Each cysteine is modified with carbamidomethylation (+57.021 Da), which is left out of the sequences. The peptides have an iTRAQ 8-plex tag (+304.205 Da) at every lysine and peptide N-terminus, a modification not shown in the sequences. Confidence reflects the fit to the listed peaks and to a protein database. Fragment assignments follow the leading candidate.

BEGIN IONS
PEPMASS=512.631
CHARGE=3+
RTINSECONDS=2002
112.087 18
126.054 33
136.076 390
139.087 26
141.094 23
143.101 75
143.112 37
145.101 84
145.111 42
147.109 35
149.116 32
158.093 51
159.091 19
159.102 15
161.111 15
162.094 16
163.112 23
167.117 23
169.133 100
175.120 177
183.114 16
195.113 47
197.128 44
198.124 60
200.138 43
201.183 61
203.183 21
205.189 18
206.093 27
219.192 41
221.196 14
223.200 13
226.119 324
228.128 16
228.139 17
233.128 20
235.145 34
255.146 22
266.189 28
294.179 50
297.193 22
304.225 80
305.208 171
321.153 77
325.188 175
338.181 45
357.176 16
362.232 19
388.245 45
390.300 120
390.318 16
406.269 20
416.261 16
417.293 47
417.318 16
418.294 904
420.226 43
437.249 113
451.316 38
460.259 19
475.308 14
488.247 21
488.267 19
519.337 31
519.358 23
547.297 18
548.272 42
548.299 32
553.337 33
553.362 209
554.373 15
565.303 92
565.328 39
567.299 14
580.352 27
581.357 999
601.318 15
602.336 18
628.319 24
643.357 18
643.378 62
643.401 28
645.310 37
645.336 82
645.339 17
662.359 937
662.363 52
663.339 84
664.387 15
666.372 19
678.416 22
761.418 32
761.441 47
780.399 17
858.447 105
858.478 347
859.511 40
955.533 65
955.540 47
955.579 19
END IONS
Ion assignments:
175.120,y(1) +R
338.181,y(2) +Y
437.249,y(3) +V
565.303,y(4) +Q
662.363,y(5) +P
858.478,y(7) +PV
955.533,y(8) +P
418.294,b(1) +L
581.357,b(2) +Y
678.416,b(3) +P
158.093,y(1)-17
321.153,y(2)-17
420.226,y(3)-17
547.297,y(4)-18
548.272,y(4)-17
645.336,y(5)-17
390.300,a(1)
553.362,a(2)
167.117,internal-PP-28
169.133,internal-PV-28
195.113,internal-PP
197.128,internal-PV
198.124,internal-PQ-28
226.119,internal-PQ
294.179,internal-PPV
325.188,internal-VPQ
488.247,internal-PQVY
112.087,immonium R-17
136.076,immonium Y
Top candidate: LYPPVPQVYR 99%
Modifications: only the fixed ones; Calculated monoisotopic mass: 1534.8815 Da; Explained intensity: 59%; Bonds covered: 8 of 9; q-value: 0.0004; Protein: Cytochrome P450 family 4 subfamily B member 1 (CYP4B1, A0ABI8AAX3)

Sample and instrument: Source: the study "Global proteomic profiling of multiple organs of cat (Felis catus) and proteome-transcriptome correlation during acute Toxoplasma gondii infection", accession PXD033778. The sample was sourced from Felis catus. The enzyme used for digestion was trypsin. MS used: TripleTOF 5600.